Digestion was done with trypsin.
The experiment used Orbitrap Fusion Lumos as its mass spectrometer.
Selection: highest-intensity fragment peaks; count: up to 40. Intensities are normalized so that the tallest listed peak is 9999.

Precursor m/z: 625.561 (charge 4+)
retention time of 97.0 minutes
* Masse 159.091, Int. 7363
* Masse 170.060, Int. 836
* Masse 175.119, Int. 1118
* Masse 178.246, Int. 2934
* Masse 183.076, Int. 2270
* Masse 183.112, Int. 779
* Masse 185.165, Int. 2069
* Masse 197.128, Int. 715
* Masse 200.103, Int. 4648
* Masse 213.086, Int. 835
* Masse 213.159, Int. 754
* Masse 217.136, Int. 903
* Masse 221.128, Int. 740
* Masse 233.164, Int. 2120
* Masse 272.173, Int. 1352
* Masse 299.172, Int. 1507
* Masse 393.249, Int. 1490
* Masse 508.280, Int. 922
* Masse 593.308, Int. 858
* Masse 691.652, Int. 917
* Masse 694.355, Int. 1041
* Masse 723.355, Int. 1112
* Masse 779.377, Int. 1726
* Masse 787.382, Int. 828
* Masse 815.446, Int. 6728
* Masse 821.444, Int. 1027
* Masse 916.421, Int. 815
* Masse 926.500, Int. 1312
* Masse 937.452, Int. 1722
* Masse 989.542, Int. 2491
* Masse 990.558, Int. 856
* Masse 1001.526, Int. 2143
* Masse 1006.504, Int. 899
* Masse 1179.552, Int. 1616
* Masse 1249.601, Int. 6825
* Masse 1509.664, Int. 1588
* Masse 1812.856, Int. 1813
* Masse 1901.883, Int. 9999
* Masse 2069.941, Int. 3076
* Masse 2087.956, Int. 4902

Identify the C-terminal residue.
Lysine (K)

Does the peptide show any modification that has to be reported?
No modifications to list.

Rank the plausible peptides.
AQVLWAQEEHKNQGWWDFVK
P(correct): 99%

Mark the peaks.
{"imm(W)": 159.09, "b2-NH3": 183.08, "internal VL-CO": 185.17, "y3++": 197.13, "b2": 200.10, "internal VL": 213.16, "b3": 299.17, "y3": 393.25, "y4": 508.28, "y5": 694.36, "y12++": 787.38, "y7": 937.45, "y9": 1179.55, "y14-H2O": 1812.86, "y15": 1901.88, "y16-H2O": 2069.94, "y16": 2087.96}

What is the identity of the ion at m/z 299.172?
You are looking at b3 at m/z 299.172, which corresponds to the first 3 residues (AQV), charge 1+.

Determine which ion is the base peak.
mz=1901.883; ion=y15; description=the last 15 residues (AQEEHKNQGWWDFVK), charge 1+

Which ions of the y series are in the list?
y3, y4, y5, y7, y9, y12, y15 and y16.

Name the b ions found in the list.
b2 and b3.